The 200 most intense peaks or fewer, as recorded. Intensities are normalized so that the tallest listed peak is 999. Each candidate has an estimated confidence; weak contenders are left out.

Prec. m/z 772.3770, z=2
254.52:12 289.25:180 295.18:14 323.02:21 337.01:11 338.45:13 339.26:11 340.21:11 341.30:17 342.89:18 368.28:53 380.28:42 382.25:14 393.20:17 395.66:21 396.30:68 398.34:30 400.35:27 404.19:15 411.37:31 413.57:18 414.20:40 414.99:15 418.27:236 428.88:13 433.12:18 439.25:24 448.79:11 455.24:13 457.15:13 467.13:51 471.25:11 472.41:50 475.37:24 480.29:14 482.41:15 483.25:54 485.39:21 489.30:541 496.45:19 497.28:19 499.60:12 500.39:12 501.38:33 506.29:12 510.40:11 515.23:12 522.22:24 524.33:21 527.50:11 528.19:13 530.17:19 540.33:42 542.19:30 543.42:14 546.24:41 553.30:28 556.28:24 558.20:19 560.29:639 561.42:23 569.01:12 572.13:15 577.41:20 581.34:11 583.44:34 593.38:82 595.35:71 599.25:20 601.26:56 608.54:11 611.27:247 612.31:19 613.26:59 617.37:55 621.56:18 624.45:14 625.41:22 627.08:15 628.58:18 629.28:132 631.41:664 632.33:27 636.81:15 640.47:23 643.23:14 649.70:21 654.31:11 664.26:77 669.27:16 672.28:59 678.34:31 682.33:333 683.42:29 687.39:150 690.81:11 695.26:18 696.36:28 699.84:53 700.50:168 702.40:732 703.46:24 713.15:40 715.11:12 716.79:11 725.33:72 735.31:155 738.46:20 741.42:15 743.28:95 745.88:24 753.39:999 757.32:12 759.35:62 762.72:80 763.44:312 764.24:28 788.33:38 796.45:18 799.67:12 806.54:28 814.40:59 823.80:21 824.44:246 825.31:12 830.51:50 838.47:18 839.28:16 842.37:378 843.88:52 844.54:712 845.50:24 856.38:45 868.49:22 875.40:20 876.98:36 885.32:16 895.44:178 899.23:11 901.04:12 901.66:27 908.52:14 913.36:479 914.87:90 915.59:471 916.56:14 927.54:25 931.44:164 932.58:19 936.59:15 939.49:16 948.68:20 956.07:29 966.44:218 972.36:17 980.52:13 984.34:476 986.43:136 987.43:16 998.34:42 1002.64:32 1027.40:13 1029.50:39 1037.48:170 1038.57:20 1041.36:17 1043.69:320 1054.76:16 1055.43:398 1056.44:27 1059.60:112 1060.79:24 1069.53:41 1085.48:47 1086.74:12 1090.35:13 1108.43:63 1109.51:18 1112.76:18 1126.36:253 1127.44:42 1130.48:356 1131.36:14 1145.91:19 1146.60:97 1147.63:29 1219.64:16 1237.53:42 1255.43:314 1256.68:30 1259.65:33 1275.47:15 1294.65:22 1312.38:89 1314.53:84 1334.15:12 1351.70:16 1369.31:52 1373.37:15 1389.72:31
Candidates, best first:
- GLGGESGAAAAAAAAEGGR (tentative)
- GIGGESGAAAAAAAAEGGR (tentative)
Leucine and isoleucine cannot be told apart here.
Measured neutral mass: 1542.739 Da
Interpreted peaks (best match):
ion	m/z
y3	289.25
b5-H2O	396.30
b5	414.20
y4	418.27
b6-H2O	483.25
y5	489.30
b6	501.38
b7-H2O	540.33
y6	560.29
y6+i	561.42
a8	601.26
b8-H2O	611.27
b8-H2O+i	612.31
b8	629.28
y7	631.41
y7+i	632.33
b9-H2O	682.33
b9-H2O+i	683.42
y17^2	687.39
b9	700.50
y8	702.40
y8+i	703.46
b10-H2O	753.39
prec-H2O^2	763.44
b11-H2O	824.44
b11-H2O+i	825.31
b11	842.37
y10	844.54
y10+i	845.50
b12-H2O	895.44
b12	913.36
y11	915.59
y11+i	916.56
b13-H2O	966.44
b13	984.34
y12	986.43
y12+i	987.43
b14-H2O	1037.48
b14-H2O+i	1038.57
y13	1043.69
b14	1055.43
b14+i	1056.44
b15	1126.36
b15+i	1127.44
y14	1130.48
y14+i	1131.36
b16	1255.43
y15	1259.65
b17-H2O	1294.65

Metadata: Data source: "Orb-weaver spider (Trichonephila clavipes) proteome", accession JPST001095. Sampled organism(s): Trichonephila clavipes. Recorded for this sample: material: dragline silk. enzyme=trypsin. Instrument for these spectra: LTQ Orbitrap. Fragment m/z values are accurate only to about 0.5.